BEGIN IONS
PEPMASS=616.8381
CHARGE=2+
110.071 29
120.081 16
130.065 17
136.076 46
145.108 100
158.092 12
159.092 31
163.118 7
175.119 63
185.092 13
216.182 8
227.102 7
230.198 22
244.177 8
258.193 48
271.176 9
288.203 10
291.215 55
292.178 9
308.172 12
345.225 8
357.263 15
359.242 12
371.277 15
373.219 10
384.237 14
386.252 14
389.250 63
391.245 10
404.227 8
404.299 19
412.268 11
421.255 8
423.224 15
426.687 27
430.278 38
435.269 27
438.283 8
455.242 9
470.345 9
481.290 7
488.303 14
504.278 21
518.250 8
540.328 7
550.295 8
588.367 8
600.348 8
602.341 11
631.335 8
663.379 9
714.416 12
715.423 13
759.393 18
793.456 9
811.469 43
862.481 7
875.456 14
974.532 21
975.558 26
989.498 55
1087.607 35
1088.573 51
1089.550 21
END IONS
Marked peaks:
y1+ 175.12
y2+ 288.20
y4+ 602.34
y5+ 715.42
y6+ 875.46
y7+ 989.50
b1+ 244.18
b3+ 518.25
b4+ 631.34
b5+ 759.39
y1-NH3+ 158.09
y2-NH3+ 271.18
a1+ 216.18
imm. W 159.09
whole tag 145.11
Candidate sequences:
- [iTRAQ4plex]-VNC[Carbamidomethyl]LQWIR, high, 99%
Mods: an iTRAQ 4-plex tag on the N-terminus and carbamidomethylation on C3
Elemental formula: C52[13C]3H89N16[15N]O13S
Precursor error: -0.1 ppm
Cleavages seen: 7 of 7
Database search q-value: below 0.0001
Measured neutral mass: 1231.662 Da

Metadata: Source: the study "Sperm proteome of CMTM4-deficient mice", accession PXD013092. Source organism: Mus musculus. Peptides were generated by digestion with trypsin. Mass spectrometer used: Q Exactive.